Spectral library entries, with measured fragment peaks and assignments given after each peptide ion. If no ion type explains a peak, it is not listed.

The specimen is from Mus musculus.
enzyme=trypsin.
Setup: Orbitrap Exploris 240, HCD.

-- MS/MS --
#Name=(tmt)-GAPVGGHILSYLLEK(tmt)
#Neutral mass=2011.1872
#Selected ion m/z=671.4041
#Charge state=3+
# | mz | Relative | ion
1 | 110.0712 | 100 | Imm-H
2 | 115.0500 | 11 | int. GG
3 | 136.0756 | 46 | Imm-Y
4 | 230.1697 | 58 | tag ion
5 | 233.0919 | 5 | int. SY-H2O
6 | 251.1023 | 4 | int. SY
7 | 252.1090 | 3 | int. GGH
8 | 358.2292 | 11 | b(2)
9 | 376.2756 | 30 | y(1)
10 | 403.2293 | 96 | b(7)++
11 | 459.7712 | 26 | b(8)++
12 | 487.3080 | 18 | y(2)-H2O
13 | 505.3181 | 28 | y(2)
14 | 516.3146 | 11 | b(9)++
15 | 550.8237 | 27 | b(10)-H2O++
16 | 554.3494 | 12 | b(4)
17 | 559.8286 | 9 | b(10)++
18 | 611.3720 | 11 | b(5)
19 | 618.4020 | 38 | y(3)
20 | 632.3563 | 6 | b(11)-H2O++
21 | 640.3994 | 5 | a(6)
22 | 668.3922 | 92 | b(6)
23 | 731.4854 | 23 | y(4)
24 | 777.4560 | 3 | a(7)
25 | 805.4559 | 17 | b(7)
26 | 894.5512 | 12 | y(5)
27 | 981.5822 | 25 | y(6)
28 | 1094.6653 | 21 | y(7)
Reliability: 99%